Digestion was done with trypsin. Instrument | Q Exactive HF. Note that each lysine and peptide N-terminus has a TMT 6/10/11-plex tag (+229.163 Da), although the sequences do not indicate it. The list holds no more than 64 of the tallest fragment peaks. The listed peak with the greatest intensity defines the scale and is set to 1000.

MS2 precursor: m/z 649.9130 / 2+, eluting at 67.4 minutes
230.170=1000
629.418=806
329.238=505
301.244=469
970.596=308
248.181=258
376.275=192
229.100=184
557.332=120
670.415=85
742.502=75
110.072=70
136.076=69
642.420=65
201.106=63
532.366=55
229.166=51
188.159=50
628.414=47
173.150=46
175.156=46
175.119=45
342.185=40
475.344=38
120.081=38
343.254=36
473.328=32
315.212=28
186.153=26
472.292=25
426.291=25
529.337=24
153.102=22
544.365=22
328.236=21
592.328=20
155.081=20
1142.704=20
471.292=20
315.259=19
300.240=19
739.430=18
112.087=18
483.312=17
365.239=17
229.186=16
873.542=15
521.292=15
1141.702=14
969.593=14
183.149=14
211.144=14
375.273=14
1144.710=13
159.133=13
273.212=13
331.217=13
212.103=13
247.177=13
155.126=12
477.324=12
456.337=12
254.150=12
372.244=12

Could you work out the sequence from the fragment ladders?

Neutral mass 1297.811 Da (precursor m/z 649.9130, 2+).

y ladder, starting at 19.018 for water plus a proton, read from the C-terminus:
y1 376.275: +357.257 = K(+229.16)
y2 475.344: +99.069 = V
y3 532.366: +57.022 = G
y4 629.418: +97.052 = P
y5 742.502: +113.084 = L/I
y6 873.542: +131.040 = M
y7 970.596: +97.054 = P
Mass difference, last y ion to MH+: 328.22 = V with the terminal +229.16

b-ion ladder, read starting at the N-terminus, from a single proton (1.007):
b1 329.238: +328.231 = V with the terminal +229.16
b2 426.291: +97.053 = P
b3 557.332: +131.041 = M
b4 670.415: +113.083 = L/I

The peptide assignment is VPMIPGVK, for which the calculated mass is 1297.820 Da. The steps do not tell L from I, so the letters chosen there are not shown by the ladders.

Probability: 99%
Explained peaks:
155.081 → internal PG
183.149 → internal IP-CO
201.106 → internal PM-CO
211.144 → internal IP
229.100 → internal PM
230.170 → tag ion
254.150 → internal PGV
301.244 → a1
315.212 → y4^2+
329.238 → b1
342.185 → internal PMI
376.275 → y1
426.291 → b2
475.344 → y2
529.337 → a3
532.366 → y3
557.332 → b3
629.418 → y4
642.420 → a4
670.415 → b4
742.502 → y5
873.542 → y6
970.596 → y7